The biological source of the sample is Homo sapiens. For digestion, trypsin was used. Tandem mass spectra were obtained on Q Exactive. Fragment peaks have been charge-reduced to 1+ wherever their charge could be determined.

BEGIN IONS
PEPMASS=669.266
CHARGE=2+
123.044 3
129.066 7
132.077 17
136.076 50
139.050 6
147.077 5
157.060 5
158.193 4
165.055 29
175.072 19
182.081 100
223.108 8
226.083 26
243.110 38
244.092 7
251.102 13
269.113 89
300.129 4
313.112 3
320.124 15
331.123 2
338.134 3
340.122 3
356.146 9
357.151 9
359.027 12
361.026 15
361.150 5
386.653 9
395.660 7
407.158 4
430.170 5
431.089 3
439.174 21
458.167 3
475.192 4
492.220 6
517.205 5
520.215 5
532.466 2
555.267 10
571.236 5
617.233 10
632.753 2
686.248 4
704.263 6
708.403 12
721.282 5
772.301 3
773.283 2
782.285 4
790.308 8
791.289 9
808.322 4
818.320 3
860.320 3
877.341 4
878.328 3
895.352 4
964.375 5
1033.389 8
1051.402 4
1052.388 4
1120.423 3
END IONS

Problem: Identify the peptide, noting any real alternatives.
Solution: NQGGYGGSSSSSSY
Estimated probability: 0.99
Alternative assignments: none found

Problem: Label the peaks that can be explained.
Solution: imm. Y (136.076) | int(SS-CO) (147.077) | int(SS-H2O) (157.060) | int(SS) (175.072) | y(1) (182.081) | b(2)-NH3 (226.083) | b(2) (243.110) | y(2)-H2O (251.102) | y(2) (269.113) | b(3) (300.129) | y(3)-H2O (338.134) | b(4)-NH3 (340.122) | y(3) (356.146) | b(4) (357.151) | a(5) (492.220) | b(5) (520.215) | y(6) (617.233) | y(7) (704.263) | b(8) (721.282) | b(9)-H2O (790.308) | b(9)-NH3 (791.289) | b(9) (808.322) | y(9) (818.320) | b(10)-H2O (877.341) | b(10)-NH3 (878.328) | b(10) (895.352) | b(11)-H2O (964.375) | b(12)-H2O (1051.402) | b(12)-NH3 (1052.388)

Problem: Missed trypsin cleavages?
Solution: The peptide contains none.

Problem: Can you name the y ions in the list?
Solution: y1, y2, y3, y6, y7 and y9.